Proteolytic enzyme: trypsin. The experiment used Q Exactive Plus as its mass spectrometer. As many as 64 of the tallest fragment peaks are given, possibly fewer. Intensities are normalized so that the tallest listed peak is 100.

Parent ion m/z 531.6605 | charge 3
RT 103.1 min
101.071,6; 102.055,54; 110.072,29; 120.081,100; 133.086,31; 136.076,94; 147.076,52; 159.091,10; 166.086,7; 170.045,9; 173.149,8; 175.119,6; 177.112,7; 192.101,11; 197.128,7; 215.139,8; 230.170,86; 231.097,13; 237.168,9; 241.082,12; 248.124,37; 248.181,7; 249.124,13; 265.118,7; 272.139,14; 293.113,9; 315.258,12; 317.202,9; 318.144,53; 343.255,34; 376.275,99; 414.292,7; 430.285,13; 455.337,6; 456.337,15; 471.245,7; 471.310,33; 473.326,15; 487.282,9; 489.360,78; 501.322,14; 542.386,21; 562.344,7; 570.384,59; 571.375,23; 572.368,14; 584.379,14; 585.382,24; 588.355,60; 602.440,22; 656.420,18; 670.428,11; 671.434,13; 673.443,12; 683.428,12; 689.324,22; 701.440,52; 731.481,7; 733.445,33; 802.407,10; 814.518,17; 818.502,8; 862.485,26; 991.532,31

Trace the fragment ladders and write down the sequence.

Precursor m/z 531.6605, charge 3+, neutral mass 1591.960 Da.

For the y series, read from the C-terminus and start from water plus a proton (19.018):
y1 376.275: +357.257 = K(+229.16)
y2 489.360: +113.085 = L/I
y3 602.440: +113.080 = L/I
y4 731.481: +129.041 = E
Subtracting the last y ion from MH+: 861.49 = an unresolved gap

b series, reading in from the N-terminus, initial value a proton (1.007):
b1 343.255: +342.248 = L/I with the terminal +229.16
b2 414.292: +71.037 = A
b3 471.310: +57.018 = G
b4 570.384: +99.074 = V
b5 733.445: +163.061 = Y
b6 862.485: +129.040 = E
b7 991.532: +129.047 = E
From the final b ion to the whole peptide (MH+ minus water): 583.42 = an unresolved gap

So the match is [+229.1629]-IAGVYEELLK[+229.1629], and its mass works out to 1591.959 Da. Caveat: nothing in these steps tells L from I.

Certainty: 0.99
Fragment assignments: immonium E = 102.055, immonium Y = 136.076, cleaved tag = 230.170, a1 = 315.258, b1 = 343.255, y1 = 376.275, b2 = 414.292, b3 = 471.310, y2 = 489.360, a4 = 542.386, b4 = 570.384, y3 = 602.440, y4 = 731.481, b5 = 733.445, b6 = 862.485, b7 = 991.532